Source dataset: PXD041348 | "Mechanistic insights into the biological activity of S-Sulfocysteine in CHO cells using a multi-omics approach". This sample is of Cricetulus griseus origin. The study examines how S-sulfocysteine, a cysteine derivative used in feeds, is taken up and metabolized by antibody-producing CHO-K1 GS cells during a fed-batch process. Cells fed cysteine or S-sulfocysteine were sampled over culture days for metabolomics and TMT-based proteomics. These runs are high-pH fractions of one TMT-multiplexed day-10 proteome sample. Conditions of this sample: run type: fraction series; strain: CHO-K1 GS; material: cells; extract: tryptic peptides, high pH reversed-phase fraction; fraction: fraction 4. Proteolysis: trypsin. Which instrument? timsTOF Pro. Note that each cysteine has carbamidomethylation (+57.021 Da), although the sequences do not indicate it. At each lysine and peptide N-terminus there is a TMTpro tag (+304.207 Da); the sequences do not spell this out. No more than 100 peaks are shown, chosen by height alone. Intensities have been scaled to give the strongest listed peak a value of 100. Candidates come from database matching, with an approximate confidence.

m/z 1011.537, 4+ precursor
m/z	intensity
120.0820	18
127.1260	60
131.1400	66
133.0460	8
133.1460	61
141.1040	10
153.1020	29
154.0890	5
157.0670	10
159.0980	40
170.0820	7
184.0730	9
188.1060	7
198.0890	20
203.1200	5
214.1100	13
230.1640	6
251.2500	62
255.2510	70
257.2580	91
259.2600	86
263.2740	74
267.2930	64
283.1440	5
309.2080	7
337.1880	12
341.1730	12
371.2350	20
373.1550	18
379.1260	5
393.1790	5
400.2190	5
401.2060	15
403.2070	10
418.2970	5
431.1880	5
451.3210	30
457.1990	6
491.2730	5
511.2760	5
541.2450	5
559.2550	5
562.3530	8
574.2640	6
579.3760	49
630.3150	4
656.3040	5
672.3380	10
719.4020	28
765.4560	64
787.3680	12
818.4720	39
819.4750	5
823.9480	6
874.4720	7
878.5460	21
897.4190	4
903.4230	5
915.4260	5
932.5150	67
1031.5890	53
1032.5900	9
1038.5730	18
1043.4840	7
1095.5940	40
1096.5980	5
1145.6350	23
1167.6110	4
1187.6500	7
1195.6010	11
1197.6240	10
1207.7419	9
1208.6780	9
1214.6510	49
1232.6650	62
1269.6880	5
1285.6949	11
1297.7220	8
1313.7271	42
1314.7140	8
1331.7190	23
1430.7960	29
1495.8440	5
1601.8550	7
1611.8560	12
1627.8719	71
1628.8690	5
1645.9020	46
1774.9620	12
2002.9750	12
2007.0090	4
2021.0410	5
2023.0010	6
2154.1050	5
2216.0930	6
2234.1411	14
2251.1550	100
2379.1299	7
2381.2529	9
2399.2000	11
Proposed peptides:
1) IWDVNVNSVVNTFPMGSSVLDQQLGCLWQK (99%)
Modifications: only the fixed ones
Explained intensity: 56%
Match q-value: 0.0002
Measured neutral mass: 4042.119 Da
Order not shown by the fragments: W2-D3, N11-T12, G16-Q23
Identified fragments:
F immonium	120.0820
tag reporter	127.1260
tag reporter	131.1400
tag reporter	133.1460
PMGS internal	373.1550
VNSV internal	400.2190
b1+	418.2970
y1+	451.3210
y5-NH3++	511.2760
PMGSSV internal	559.2550
y2-NH3+	562.3530
y2+	579.3760
b3+	719.4020
y3+	765.4560
b4+	818.4720
b4+ isotope	819.4750
y4+	878.5460
b5+	932.5150
b6+	1031.5890
b6+ isotope	1032.5900
y5+	1038.5730
y6+	1095.5940
y6+ isotope	1096.5980
b7+	1145.6350
y7+	1208.6780
b8-H2O+	1214.6510
b8+	1232.6650
b9-H2O+	1313.7271
b9-NH3+	1314.7140
b9+	1331.7190
b10+	1430.7960
b12-H2O+	1627.8719
b12-H2O+ isotope	1628.8690
b12+	1645.9020
b13-H2O+	1774.9620
b15+	2021.0410
y16+	2154.1050
b18-H2O+	2234.1411
y17+	2251.1550